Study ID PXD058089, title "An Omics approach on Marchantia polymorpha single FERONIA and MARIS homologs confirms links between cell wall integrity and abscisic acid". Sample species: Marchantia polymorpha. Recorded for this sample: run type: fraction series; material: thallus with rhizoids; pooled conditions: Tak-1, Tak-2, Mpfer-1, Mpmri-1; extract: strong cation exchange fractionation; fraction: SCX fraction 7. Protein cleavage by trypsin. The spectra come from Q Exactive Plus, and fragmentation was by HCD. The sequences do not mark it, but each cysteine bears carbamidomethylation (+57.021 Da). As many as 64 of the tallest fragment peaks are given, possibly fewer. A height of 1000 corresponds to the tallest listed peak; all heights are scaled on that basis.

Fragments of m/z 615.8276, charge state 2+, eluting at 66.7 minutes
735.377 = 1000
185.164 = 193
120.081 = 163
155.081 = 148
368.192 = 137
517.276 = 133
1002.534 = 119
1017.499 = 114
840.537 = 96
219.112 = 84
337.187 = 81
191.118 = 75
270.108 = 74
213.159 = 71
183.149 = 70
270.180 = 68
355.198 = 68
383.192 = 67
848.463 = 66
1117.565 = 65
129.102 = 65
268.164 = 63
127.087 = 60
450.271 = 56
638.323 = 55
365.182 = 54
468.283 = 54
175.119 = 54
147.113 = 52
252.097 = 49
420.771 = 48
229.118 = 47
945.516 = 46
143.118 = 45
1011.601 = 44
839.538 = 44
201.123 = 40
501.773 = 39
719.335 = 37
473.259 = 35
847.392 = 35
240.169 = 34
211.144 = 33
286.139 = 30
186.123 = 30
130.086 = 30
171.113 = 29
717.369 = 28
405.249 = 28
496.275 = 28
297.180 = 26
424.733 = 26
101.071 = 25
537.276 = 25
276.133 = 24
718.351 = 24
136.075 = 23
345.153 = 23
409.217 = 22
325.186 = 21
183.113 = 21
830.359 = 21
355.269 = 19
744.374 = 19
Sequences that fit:
1) LDGPLPTQSFR [firm]
Elemental formula: C55H87N15O17
Calculated mass: 1229.6404 Da
Error: +0.2 ppm
Explained intensity: 61%
Cleavages seen: 9 of 10
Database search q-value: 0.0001
Precursor neutral mass: 1229.641 Da
Stretches of unproven order: S9-F10
Explained peaks: 101.071 -> immonium Q; 120.081 -> immonium F; 127.087 -> internal GP-28; 155.081 -> internal GP; 175.119 -> y1; 183.149 -> internal PL-28; 201.123 -> a2; 211.144 -> internal PL; 229.118 -> b2; 268.164 -> internal GPL; 270.108 -> internal DGP; 286.139 -> b3; 355.198 -> a4; 365.182 -> b4-18; 368.192 -> y6^2; 383.192 -> b4; 409.217 -> y3; 424.733 -> y7^2; 468.283 -> a5; 473.259 -> y8^2; 496.275 -> b5; 501.773 -> y9^2; 537.276 -> y4; 638.323 -> y5; 717.369 -> y6-18; 718.351 -> y6-17; 735.377 -> y6; 848.463 -> y7; 945.516 -> y8; 1002.534 -> y9; 1117.565 -> y10